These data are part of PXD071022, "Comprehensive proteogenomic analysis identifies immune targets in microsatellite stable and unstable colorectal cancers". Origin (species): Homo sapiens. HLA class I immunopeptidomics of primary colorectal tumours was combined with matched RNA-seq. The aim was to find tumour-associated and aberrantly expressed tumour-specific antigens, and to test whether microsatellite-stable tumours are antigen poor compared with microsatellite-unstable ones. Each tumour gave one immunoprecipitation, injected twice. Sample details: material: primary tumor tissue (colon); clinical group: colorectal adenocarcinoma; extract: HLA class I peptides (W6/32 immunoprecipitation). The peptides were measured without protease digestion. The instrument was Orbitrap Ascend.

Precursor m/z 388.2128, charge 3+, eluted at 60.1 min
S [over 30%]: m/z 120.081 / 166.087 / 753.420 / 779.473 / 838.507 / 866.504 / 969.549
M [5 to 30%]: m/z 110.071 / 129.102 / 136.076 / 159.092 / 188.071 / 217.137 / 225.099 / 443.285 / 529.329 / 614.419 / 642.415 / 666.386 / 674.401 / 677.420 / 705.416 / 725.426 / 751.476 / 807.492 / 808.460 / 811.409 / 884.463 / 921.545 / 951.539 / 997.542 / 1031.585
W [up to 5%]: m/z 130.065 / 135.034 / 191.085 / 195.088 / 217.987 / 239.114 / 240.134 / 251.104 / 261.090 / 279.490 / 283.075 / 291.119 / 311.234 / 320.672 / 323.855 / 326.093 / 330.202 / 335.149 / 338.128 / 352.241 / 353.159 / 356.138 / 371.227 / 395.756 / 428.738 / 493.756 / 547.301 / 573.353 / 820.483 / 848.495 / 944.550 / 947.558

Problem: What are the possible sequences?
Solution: MSHKRIMLF - 99%

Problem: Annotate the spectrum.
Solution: 166.087 y1, 807.492 y6, 944.550 y7, 1031.585 y8, 356.138 b3, 320.672 b5++, 753.420 b6, 884.463 b7, 997.542 b8, 338.128 b3-H2O, 191.085 a2, 725.426 a6, 969.549 a8, 529.329 KRIM internal, 110.071 imm H, 120.081 imm F